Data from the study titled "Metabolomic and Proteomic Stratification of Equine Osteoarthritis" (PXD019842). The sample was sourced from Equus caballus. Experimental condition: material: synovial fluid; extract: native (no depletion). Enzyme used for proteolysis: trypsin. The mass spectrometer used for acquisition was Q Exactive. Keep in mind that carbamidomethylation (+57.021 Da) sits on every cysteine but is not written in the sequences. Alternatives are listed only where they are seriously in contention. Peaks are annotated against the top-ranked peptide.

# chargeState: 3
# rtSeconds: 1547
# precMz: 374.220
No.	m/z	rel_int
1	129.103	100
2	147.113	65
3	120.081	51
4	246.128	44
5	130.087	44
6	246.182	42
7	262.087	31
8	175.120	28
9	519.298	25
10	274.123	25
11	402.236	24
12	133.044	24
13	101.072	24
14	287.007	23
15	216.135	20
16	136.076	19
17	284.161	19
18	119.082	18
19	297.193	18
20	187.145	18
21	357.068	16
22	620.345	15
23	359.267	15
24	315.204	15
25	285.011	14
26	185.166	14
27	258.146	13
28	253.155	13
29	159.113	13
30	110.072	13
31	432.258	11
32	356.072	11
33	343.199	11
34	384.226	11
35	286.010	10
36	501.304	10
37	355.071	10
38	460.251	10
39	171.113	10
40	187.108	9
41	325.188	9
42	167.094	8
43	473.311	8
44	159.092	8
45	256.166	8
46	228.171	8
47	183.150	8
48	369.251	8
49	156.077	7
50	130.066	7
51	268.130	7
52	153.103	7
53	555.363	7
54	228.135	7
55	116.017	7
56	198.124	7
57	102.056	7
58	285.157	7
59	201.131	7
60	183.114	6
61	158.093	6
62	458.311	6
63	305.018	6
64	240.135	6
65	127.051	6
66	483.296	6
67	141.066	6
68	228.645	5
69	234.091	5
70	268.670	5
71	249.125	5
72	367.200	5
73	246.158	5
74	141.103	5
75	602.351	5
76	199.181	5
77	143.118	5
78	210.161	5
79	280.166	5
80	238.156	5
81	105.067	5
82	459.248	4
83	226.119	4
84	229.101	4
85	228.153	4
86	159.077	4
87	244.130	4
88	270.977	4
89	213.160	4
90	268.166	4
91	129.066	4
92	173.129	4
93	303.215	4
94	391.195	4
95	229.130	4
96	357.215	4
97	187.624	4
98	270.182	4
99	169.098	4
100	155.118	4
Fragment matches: 129.103 y1-H2O | 130.087 y1-NH3 | 133.044 imm(C(cam)) | 147.113 y1 | 198.124 b2-H2O | 216.135 b2 | 228.171 y2-H2O | 246.182 y2 | 297.193 b3-H2O | 315.204 b3 | 359.267 y3 | 384.226 b4-H2O | 402.236 b4 | 473.311 a5 | 483.296 b5-H2O | 501.304 b5 | 519.298 y4 | 602.351 b6 | 620.345 y5
Interpretation: SKVSVTCLVK
Certainty: high
Bond coverage: 8 of 9
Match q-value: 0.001
Measured neutral mass: 1119.638 Da
Residues whose order the peaks leave open: S1-K2